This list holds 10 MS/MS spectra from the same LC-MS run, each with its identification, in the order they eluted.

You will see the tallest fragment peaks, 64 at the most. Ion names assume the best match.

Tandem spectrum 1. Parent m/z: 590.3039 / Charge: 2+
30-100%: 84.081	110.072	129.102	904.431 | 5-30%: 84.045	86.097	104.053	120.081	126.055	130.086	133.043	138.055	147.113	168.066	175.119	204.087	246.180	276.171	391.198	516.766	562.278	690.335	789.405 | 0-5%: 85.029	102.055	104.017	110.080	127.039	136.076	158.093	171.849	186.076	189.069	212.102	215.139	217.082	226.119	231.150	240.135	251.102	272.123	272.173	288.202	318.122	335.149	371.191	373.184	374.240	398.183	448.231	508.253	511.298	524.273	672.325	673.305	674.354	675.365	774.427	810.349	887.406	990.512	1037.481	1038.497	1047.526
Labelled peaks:
mz,ion
175.119,y(1) +R
335.149,y(2) +C[Carbamidomethyl]
448.231,y(3) +L
562.278,y(4) +N
690.335,y(5) +Q
789.405,y(6) +V
904.431,y(7) +D
516.766,y(8)^2+ +K
276.171,b(2) +FK
391.198,b(3) +D
158.093,y(1)-NH3
318.122,y(2)-NH3
673.305,y(5)-NH3
887.406,y(7)-NH3
508.253,y(8)-NH3^2+
373.184,b(3)-H2O
84.045,Q-NH3 immonium
84.081,K-NH3 immonium
86.097,L/I immonium
120.081,F immonium
133.043,C(cam) immonium
Leading candidate: FKDVQNLC[Carbamidomethyl]R (fairly high)

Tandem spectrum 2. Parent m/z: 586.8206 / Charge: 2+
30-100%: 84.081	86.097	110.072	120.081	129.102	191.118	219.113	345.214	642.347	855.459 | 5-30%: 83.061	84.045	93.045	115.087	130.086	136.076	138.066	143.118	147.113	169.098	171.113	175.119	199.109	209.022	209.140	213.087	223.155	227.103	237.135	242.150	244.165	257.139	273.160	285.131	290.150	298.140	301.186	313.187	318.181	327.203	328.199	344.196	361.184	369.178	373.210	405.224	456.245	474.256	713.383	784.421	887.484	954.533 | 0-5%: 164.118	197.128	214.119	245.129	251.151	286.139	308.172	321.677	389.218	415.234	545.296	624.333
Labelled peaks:
mz,ion
147.113,y(1) +K
345.214,y(3) +PT
474.256,y(4) +E
545.296,y(5) +A
642.347,y(6) +P
321.677,y(6)^2+
713.383,y(7) +A
784.421,y(8) +A
855.459,y(9) +A
954.533,y(10) +V
219.113,b(2) +FA
318.181,b(3) +V
389.218,b(4) +A
129.102,y(1)-H2O
130.086,y(1)-NH3
327.203,y(3)-H2O
456.245,y(4)-H2O
624.333,y(6)-H2O
191.118,a(2)
143.118,internal AV-CO
169.098,internal AP
171.113,internal AV
199.109,internal PT
214.119,internal AAA
227.103,internal EP
242.150,internal AVA
298.140,internal PAE
313.187,internal AVAA
369.178,internal APAE
84.045,E-H2O immonium
84.081,K-NH3 immonium
120.081,F immonium
Leading candidate: FAVAAAPAEPTK (high)

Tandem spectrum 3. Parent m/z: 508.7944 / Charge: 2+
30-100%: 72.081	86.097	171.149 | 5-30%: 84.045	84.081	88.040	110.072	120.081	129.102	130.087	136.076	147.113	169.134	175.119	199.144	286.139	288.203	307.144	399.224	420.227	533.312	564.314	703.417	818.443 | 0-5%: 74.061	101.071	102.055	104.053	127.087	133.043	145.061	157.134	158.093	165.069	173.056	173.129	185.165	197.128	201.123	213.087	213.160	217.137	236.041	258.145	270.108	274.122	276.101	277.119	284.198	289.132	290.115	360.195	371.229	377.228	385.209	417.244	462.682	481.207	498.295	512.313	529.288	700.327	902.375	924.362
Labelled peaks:
mz,ion
147.113,y(1) +K
307.144,y(2) +C[Carbamidomethyl]
420.227,y(3) +I
533.312,y(4) +I
703.417,y(6) +GL
818.443,y(7) +D
199.144,b(2) +VV
129.102,y(1)-H2O
130.087,y(1)-NH3
289.132,y(2)-H2O
290.115,y(2)-NH3
171.149,a(2)
145.061,internal DG-CO
173.056,internal DG
274.122,internal IC[Carbamidomethyl]
284.198,internal GLI
286.139,internal DGL
385.209,internal VDGL
399.224,internal DGLI
72.081,V immonium
84.081,K-NH3 immonium
86.097,L/I immonium
88.040,D immonium
133.043,C(cam) immonium
Leading candidate: VVDGLIIC[Carbamidomethyl]K (high)

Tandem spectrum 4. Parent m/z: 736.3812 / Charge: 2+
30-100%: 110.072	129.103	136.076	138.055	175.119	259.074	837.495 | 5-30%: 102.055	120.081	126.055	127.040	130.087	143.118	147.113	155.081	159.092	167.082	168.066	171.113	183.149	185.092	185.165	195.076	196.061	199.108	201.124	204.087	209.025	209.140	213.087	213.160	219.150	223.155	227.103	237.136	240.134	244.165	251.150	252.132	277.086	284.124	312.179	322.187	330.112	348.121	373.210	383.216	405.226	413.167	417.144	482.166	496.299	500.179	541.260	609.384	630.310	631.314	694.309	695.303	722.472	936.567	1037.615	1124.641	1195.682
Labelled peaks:
mz,ion
175.119,y(1) +R
312.179,y(2) +H
383.216,y(3) +A
496.299,y(4) +L
609.384,y(5) +L
722.472,y(6) +L
837.495,y(7) +D
936.567,y(8) +V
1037.615,y(9) +T
1124.641,y(10) +S
1195.682,y(11) +A
277.086,b(2) +EM[Oxidation]
348.121,b(3) +A
213.087,b(2)-CH4SO
259.074,b(2)-H2O
284.124,b(3)-CH4SO
330.112,b(3)-H2O
417.144,b(4)-H2O
102.055,a(1)
201.124,internal TV
322.187,internal LAH
110.072,H immonium
Leading candidate: EM[Oxidation]ASTVDLLLAHR (high)

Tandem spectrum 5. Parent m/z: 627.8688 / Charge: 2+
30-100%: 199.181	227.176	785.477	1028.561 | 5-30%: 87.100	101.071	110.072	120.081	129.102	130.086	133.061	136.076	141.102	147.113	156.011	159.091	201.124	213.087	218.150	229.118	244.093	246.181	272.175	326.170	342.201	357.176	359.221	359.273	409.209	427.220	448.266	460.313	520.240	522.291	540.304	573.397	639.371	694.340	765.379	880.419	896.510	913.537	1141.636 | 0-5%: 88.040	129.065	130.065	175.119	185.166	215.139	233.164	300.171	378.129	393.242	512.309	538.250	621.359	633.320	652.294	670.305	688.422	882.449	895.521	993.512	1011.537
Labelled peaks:
mz,ion
147.113,y(1) +K
246.181,y(2) +V
460.313,y(4) +TL
573.397,y(5) +L
688.422,y(6) +D
785.477,y(7) +P
393.242,y(7)^2+
913.537,y(8) +Q
1028.561,y(9) +D
1141.636,y(10) +L
227.176,b(2) +IL
342.201,b(3) +D
129.102,y(1)-H2O
130.086,y(1)-NH3
895.521,y(8)-H2O
896.510,y(8)-NH3
448.266,y(8)-H2O^2+
1011.537,y(9)-NH3
199.181,a(2)
201.124,internal LD-CO
213.087,internal PD
215.139,internal LT
229.118,internal LD
244.093,internal DQ
326.170,internal PDL
357.176,internal LDQ
427.220,internal PDLT
540.304,internal PDLTL
639.371,internal PDLTLV
88.040,D immonium
101.071,Q immonium
Leading candidate: ILDQPDLTLVK (high)

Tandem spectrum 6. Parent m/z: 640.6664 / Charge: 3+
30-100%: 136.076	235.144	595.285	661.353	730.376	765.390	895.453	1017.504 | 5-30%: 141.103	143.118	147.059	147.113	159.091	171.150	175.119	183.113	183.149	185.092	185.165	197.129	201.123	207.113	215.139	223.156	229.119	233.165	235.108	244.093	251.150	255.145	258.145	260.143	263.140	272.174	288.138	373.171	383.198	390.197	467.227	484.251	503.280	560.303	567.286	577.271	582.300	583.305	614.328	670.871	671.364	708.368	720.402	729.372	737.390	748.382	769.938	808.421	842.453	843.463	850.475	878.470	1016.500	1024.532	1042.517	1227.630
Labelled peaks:
mz,ion
147.113,y(1) +K
390.197,y(3) +NE
503.280,y(4) +L
560.303,y(5) +G
661.353,y(6) +T
808.421,y(7) +F
895.453,y(8) +S
1042.517,y(9) +F
251.150,b(2) +HI
467.227,b(4) +TD
595.285,b(5) +Q
708.368,b(6) +I
765.390,b(7) +G
383.198,b(7)^2+
878.470,b(8) +L
258.145,y(2)-H2O
373.171,y(3)-NH3
577.271,b(5)-H2O
223.156,a(2)
567.286,a(5)
737.390,a(7)
850.475,a(8)
Leading candidate: HITDQIGLFSFTGLNEK (high)

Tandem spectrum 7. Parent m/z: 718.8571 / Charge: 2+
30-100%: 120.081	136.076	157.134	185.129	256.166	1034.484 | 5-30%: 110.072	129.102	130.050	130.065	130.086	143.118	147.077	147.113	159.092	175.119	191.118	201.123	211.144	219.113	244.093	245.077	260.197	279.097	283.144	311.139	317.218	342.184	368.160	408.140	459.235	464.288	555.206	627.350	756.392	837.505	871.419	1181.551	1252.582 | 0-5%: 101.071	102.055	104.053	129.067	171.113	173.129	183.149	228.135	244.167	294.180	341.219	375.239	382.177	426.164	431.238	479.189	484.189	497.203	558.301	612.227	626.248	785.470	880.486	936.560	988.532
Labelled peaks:
mz,ion
147.113,y(1) +K
260.197,y(2) +I
317.218,y(3) +G
464.288,y(4) +F
627.350,y(5) +Y
756.392,y(6) +E
871.419,y(7) +D
1034.484,y(8) +Y
1181.551,y(9) +F
1252.582,y(10) +A
185.129,b(2) +AL
256.166,b(3) +A
129.102,y(1)-H2O
130.086,y(1)-NH3
157.134,a(2)
143.118,internal GI-CO
171.113,internal GI
191.118,internal AF-CO
219.113,internal AF
245.077,internal DE
279.097,internal YD
283.144,internal FY-CO
311.139,internal FY
368.160,internal YFG
382.177,internal AFY
408.140,internal YDE
426.164,internal FYD
497.203,internal AFYD
555.206,internal FYDE
102.055,E immonium
120.081,F immonium
136.076,Y immonium
Leading candidate: ALAFYDEYFGIK (high)

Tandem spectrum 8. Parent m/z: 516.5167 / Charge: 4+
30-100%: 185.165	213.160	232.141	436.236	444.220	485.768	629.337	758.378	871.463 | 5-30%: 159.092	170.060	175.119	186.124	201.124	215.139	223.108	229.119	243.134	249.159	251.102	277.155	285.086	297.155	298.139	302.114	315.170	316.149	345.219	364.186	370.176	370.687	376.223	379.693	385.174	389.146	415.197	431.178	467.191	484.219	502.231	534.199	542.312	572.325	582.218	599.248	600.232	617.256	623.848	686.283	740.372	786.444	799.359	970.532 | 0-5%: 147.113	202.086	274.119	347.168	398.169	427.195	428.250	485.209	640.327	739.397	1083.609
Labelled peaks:
mz,ion
175.119,y(1) +R
232.141,y(2) +G
347.168,y(3) +D
444.220,y(4) +P
629.337,y(6) +GK
315.170,y(6)^2+
758.378,y(7) +E
379.693,y(7)^2+
871.463,y(8) +L
436.236,y(8)^2+
970.532,y(9) +V
485.768,y(9)^2+
1083.609,y(10) +L
542.312,y(10)^2+
623.848,y(11)^2+ +Y
302.114,b(2) +WD
415.197,b(3) +L
502.231,b(4) +S
617.256,b(5) +D
427.195,y(4)-NH3
740.372,y(7)-H2O
370.687,y(7)-H2O^2+
484.219,b(4)-H2O
599.248,b(5)-H2O
799.359,b(7)-H2O
274.119,a(2)
185.165,internal LV-CO
186.124,internal GK
201.124,internal LS
213.160,internal LV
215.139,internal LE-CO
223.108,internal SY-CO
229.119,internal DL
243.134,internal LE
249.159,internal YL-CO
251.102,internal SY
277.155,internal YL
298.139,internal DLS-H2O
316.149,internal DLS
364.186,internal LSY
376.223,internal YLV
428.250,internal LEGK
431.178,internal DLSD
159.092,W immonium
Leading candidate: WDLSDLSYLVLEGKPDGR (high)

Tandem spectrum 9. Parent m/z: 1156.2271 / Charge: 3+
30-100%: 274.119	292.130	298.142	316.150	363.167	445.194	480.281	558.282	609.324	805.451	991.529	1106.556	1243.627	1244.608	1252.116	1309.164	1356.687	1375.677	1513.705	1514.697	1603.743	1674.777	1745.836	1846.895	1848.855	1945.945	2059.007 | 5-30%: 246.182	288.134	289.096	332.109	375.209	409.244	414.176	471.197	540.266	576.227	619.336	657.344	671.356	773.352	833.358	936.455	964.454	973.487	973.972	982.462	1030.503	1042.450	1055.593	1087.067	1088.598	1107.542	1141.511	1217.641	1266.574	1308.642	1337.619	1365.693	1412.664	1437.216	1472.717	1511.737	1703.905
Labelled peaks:
mz,ion
246.182,y(2) +VK
409.244,y(3) +Y
480.281,y(4) +A
609.324,y(5) +E
805.451,y(7) +PV
991.529,y(8) +W
1106.556,y(9) +D
1243.627,y(10) +H
1356.687,y(11) +L
1603.743,y(13) +SC[Carbamidomethyl]
1674.777,y(14) +A
1745.836,y(15) +A
1846.895,y(16) +T
1945.945,y(17) +V
973.487,y(17)^2+
2059.007,y(18) +I
1252.116,y(22)^2+
1308.642,y(23)^2+ +L
1437.216,y(26)^2+ +GSL
1472.717,y(27)^2+ +A
292.130,b(3) +GSF
363.167,b(4) +A
964.454,b(10)
274.119,b(3)-H2O
576.227,b(6)-H2O
833.358,b(9)-H2O
936.455,a(10)
289.096,internal C[Carbamidomethyl]AG
332.109,internal SED
445.194,internal LSED
Leading candidate: GSFAC[Carbamidomethyl]AGSLLSEDIIVTAASC[Carbamidomethyl]LHDWPVEAYVK (high)

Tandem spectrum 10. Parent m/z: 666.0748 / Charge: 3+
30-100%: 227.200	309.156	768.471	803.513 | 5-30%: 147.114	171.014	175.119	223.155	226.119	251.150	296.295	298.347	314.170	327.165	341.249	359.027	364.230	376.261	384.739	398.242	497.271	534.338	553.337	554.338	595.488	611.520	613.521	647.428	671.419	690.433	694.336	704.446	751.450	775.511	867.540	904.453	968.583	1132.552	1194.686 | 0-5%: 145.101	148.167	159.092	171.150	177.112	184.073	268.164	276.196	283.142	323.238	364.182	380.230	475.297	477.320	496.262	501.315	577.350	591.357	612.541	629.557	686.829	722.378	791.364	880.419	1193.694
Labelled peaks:
mz,ion
175.119,y(1) +R
501.315,y(4) +IVN
671.419,y(6) +GL
768.471,y(7) +P
384.739,y(7)^2+
867.540,y(8) +V
968.583,y(9) +T
1193.694,y(11) +PQ
251.150,b(2) +HI
364.230,b(3) +L
477.320,b(4) +L
534.338,b(5) +G
647.428,b(6) +I
704.446,b(7) +G
803.513,b(8) +V
751.450,y(7)-NH3
223.155,a(2)
226.119,internal PQ
268.164,internal PGL
309.156,internal PQT-H2O
327.165,internal PQT
Leading candidate: HILLGIGVPQTVPGLIVNR (high)

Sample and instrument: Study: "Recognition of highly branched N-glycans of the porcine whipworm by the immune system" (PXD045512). The sample material stems from Trichuris suis. Enzyme used for proteolysis: trypsin. The measurements were made on Q Exactive.